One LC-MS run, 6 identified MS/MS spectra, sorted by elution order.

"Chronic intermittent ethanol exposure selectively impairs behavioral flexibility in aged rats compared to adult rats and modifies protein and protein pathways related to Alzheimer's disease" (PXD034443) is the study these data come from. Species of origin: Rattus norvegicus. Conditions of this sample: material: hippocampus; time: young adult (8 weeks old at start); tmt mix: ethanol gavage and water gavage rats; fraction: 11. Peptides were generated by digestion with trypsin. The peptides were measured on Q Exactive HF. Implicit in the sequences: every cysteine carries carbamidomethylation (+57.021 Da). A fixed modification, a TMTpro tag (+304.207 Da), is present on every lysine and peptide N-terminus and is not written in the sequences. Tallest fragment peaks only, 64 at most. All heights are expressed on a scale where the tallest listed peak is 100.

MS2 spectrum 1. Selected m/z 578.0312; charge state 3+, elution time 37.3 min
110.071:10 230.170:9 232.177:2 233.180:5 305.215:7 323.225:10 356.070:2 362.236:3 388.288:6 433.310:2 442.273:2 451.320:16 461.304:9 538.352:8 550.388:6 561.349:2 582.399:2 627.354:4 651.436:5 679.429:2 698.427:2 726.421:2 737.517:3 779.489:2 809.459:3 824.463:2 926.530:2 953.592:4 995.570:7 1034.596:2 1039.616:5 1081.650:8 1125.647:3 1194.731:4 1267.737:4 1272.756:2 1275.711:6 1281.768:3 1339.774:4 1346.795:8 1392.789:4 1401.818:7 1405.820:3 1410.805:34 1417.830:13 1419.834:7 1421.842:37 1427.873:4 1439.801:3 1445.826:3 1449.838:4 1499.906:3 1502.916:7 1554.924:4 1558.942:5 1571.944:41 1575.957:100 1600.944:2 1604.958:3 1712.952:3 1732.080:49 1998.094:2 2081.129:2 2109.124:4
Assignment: KSEQLSK
Confidence: 0.90
Fragment ions:
305.22: cleaved tag
433.31: y1-H2O
451.32: y1
538.35: y2
651.44: y3
737.52: b1
779.49: y4
953.59: b3
995.57: y6
1081.65: b4
1194.73: b5
1281.77: b6
1732.08: precursor

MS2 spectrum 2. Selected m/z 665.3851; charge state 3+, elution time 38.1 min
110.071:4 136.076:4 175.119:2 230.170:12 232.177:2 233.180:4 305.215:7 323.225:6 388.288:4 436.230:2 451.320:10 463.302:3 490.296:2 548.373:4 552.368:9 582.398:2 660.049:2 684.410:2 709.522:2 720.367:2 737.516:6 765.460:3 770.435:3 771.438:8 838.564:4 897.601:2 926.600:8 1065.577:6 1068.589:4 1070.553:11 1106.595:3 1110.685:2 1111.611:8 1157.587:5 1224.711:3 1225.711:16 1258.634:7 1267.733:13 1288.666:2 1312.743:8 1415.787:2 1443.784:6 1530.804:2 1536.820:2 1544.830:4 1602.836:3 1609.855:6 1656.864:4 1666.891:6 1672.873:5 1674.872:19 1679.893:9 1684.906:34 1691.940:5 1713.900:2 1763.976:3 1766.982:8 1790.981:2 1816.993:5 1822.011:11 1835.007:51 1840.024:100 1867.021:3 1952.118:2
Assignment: KTSPSDSMTK
Confidence: 0.90
Fragment ions:
305.22: cleaved tag
451.32: y1
463.30: b3^2
552.37: y2
709.52: a1
737.52: b1
770.44: y4
838.56: b2
897.60: a3
1224.71: b6

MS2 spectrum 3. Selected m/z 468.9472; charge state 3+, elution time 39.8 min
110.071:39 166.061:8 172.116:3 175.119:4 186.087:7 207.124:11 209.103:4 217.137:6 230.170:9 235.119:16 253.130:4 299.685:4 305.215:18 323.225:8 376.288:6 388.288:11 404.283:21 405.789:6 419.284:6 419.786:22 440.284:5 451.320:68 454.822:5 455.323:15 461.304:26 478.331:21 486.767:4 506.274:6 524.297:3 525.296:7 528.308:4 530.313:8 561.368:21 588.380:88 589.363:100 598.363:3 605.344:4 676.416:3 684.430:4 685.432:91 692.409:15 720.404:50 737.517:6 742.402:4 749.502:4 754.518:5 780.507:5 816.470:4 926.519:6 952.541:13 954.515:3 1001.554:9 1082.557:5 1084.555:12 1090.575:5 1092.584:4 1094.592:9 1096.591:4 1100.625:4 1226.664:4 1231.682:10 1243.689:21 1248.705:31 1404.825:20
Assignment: VGQMPHK
Confidence: 0.99
Fragment ions:
110.07: immonium H
186.09: int. GQ
207.12: int. PH-CO
235.12: int. PH
305.22: cleaved tag
376.29: a1
404.28: b1
451.32: y1
461.30: b2
561.37: a3
588.38: y2
589.36: b3
685.43: y3
692.41: a4
720.40: b4
816.47: y4
926.52: a6
954.52: b6
1001.55: y6
1404.83: precursor

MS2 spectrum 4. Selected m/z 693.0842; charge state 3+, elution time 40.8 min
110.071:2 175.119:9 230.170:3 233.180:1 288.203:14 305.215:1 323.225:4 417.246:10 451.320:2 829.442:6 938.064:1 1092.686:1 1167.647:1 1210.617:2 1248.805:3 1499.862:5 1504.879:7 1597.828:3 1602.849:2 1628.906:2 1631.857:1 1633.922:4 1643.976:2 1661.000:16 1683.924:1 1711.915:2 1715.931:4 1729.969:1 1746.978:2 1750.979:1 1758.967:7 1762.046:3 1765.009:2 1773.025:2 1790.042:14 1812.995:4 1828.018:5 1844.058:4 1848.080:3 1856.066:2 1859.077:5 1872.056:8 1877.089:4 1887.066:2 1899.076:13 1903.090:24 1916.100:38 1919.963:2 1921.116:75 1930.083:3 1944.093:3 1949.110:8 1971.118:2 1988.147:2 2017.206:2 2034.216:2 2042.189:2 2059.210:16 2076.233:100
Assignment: KLNQRPTVDELR
Confidence: 0.90
Fragment ions:
175.12: y1
288.20: y2
305.22: cleaved tag
417.25: y3
829.44: y7
1210.62: y10-NH3
1248.81: b5
1643.98: b9-NH3
1661.00: b9
1762.05: a10
1773.03: b10-NH3
1790.04: b10

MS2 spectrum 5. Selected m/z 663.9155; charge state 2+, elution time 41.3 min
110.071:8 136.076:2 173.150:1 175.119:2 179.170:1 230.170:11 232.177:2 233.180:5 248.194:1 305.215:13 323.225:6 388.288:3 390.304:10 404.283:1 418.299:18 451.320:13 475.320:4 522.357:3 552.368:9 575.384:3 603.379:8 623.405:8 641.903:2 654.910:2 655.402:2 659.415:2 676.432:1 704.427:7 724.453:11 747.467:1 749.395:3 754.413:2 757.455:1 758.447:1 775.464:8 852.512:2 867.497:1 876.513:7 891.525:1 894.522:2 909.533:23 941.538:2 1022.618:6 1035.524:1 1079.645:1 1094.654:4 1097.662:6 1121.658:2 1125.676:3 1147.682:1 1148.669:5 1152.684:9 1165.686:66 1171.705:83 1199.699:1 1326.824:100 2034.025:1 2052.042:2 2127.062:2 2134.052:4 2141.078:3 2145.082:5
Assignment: IGQTATK
Confidence: 0.99
Fragment ions:
305.22: cleaved tag
390.30: a1
418.30: b1
451.32: y1
475.32: b2
552.37: y2
575.38: a3
603.38: b3
623.41: y3
654.91: precursor-H2O^2
655.40: precursor-NH3^2
676.43: a4
704.43: b4
724.45: y4
747.47: a5
757.46: b5-H2O
775.46: b5
852.51: y5
876.51: b6
891.53: y6-H2O
909.53: y6
1326.82: precursor

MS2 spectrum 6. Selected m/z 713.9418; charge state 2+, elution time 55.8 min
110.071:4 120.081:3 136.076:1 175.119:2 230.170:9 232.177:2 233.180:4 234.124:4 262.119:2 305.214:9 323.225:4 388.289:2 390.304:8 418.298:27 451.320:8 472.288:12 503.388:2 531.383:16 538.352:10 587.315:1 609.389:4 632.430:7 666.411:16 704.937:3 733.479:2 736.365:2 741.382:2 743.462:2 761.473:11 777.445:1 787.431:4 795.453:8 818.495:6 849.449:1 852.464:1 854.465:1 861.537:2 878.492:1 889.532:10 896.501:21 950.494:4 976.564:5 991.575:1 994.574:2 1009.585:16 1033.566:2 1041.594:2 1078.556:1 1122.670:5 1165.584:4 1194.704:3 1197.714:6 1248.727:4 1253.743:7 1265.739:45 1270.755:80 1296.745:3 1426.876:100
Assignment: LITEGASK
Confidence: 0.99
Fragment ions:
305.21: cleaved tag
390.30: a1
418.30: b1
451.32: y1
503.39: a2
531.38: b2
538.35: y2
609.39: y3
632.43: b3
666.41: y4
704.94: precursor-H2O^2
733.48: a4
743.46: b4-H2O
761.47: b4
777.45: y5-H2O
795.45: y5
818.50: b5
861.54: a6
878.49: y6-H2O
889.53: b6
896.50: y6
976.56: b7
991.58: y7-H2O
1009.59: y7
1426.88: precursor